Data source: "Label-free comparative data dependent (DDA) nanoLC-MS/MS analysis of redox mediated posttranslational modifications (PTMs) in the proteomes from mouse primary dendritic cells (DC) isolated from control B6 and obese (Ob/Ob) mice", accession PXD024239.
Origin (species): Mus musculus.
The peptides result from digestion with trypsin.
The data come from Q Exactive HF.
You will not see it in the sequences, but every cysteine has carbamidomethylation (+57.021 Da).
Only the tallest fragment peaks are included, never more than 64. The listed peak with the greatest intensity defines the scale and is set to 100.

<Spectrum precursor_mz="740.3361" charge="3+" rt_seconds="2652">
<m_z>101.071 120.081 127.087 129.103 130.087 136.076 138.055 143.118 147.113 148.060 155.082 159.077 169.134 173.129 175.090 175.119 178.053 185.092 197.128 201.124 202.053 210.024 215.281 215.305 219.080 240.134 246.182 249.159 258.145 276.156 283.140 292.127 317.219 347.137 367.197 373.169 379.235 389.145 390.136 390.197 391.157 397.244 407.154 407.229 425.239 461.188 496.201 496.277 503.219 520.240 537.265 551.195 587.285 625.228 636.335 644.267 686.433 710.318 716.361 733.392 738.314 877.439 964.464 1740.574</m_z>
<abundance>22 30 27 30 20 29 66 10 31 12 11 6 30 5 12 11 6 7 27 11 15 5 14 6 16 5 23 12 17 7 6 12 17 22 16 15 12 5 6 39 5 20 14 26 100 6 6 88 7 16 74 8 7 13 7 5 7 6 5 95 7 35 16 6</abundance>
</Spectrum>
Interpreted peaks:
147.11: y1
276.16: y2
390.20: y3
537.27: y4
636.34: y5
733.39: y6
367.20: y6^2
877.44: y8
964.46: y9
219.08: b2
347.14: b3
625.23: b5
738.31: b6
129.10: y1-18
130.09: y1-17
258.15: y2-18
373.17: y3-17
520.24: y4-17
716.36: y6-17
155.08: b2-64
283.14: b3-64
710.32: a6
159.08: internal-TG
169.13: internal-PV-28
173.13: internal-LS-28
185.09: internal-SP
197.13: internal-PV
201.12: internal-LS
292.13: internal-QY
407.15: internal-QYD
587.29: internal-PVFNE
101.07: imm Q
120.08: imm F
136.08: imm Y
Top hit: AM[Oxidation]QYDLSTTGGNSGSPVFNEK
Confidence in the match: 0.99
Molecular formula: C93H143N25O36S | Calculated mass: 2217.9848 Da | Error: +0.7 ppm | Explained intensity: 56% | Species: Staphylococcus aureus | Measured neutral mass: 2217.986 Da | Cleavage: one end was not made by the enzyme | Order not fixed by the main ion series: A1-M2, Y4-D5, S7-N12, G14-S15